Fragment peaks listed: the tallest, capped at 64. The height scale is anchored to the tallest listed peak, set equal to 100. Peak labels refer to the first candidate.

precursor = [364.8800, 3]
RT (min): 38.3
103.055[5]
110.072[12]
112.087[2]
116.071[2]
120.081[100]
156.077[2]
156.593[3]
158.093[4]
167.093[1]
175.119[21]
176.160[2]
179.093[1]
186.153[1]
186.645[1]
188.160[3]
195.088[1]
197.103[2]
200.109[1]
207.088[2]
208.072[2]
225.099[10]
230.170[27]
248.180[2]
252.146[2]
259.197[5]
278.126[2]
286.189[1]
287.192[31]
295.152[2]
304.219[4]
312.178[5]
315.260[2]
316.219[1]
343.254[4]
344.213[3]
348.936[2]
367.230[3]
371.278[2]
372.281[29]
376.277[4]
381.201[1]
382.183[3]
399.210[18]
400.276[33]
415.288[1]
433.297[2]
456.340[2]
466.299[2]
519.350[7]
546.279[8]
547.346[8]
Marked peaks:
- y1, 175.12
- y2, 312.18
- y2^2+, 156.59
- y3, 399.21
- y3^2+, 200.11
- y4, 546.28
- b1, 287.19
- b2, 400.28
- b3, 547.35
- y1-17, 158.09
- y2-17, 295.15
- y3-18, 381.20
- y3-17, 382.18
- a1, 259.20
- a2, 372.28
- a3, 519.35
- SH-28 internal, 197.10
- SH-18 internal, 207.09
- SH internal, 225.10
- imm. H, 110.07
- imm. R-17, 112.09
- imm. F, 120.08
- cleaved tag, 230.17
First choice: (tmt)-GIFFSHR (0.90)
Mods: a TMT 6/10/11-plex tag on the N-terminus | Molecular formula: C49[13C]4H78N13[15N]O11 | Calculated mass: 1091.6079 Da | Bonds covered: 6 of 6 | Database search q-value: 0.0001 | Source protein: Tryptophan--tRNA ligase, cytoplasmic (Wars1, P32921) | Protein positions: 139-145 | Order not shown by the fragments: none

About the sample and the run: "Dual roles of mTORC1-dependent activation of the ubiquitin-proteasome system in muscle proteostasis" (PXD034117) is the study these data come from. Organism: Mus musculus. Sample conditions: material: skeletal muscle. Proteolysis was carried out with trypsin. These spectra were measured on Q Exactive HF.